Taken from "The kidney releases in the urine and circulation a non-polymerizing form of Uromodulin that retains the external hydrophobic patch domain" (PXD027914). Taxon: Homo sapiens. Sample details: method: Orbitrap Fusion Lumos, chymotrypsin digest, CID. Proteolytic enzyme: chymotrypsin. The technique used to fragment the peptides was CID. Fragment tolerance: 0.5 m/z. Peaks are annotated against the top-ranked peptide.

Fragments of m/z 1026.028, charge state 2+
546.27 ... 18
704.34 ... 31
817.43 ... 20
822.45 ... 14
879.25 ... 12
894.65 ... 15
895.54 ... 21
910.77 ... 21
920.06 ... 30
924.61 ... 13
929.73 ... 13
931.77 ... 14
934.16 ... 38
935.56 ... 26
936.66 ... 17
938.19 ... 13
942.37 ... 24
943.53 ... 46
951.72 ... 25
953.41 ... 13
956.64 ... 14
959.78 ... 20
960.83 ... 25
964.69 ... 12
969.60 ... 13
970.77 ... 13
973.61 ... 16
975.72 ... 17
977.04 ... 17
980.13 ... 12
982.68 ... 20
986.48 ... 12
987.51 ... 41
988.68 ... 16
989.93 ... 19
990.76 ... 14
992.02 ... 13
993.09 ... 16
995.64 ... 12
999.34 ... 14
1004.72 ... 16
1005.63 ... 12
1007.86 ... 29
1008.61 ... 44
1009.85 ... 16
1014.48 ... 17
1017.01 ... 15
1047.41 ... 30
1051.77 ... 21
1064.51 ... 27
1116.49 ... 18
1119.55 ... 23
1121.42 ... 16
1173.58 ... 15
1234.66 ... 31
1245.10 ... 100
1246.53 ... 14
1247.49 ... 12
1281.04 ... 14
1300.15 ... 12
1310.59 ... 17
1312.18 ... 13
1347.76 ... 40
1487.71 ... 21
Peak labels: 943.53 is b17++, 987.51 is y9+, 1347.76 is b12+, 1234.66 is b11+, 704.34 is y6+, 920.06 is y16++, 1064.51 is b9+, 935.56 is b8+, 1487.71 is y13+, 817.43 is y7+, 546.27 is y4+, 1116.49 is y10+, 936.66 is b8+ isotope, 988.68 is y9+ isotope, 1017.01 is parent-H2O++, 822.45 is b7+
Potential peptides:
  IVHTIEEIEGLISAHDQF - high
Molecular formula: C92H143N23O30
Calculated mass: 2050.0371 Da
Cleavages seen: 9 of 17
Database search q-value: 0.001
Source protein: Alpha-actinin-4 (ACTN4, O43707)
Protein positions: 556-573
Residues whose order the peaks leave open: I1-V2, H3-I5, G10-L11, S13-A14, H15-Q17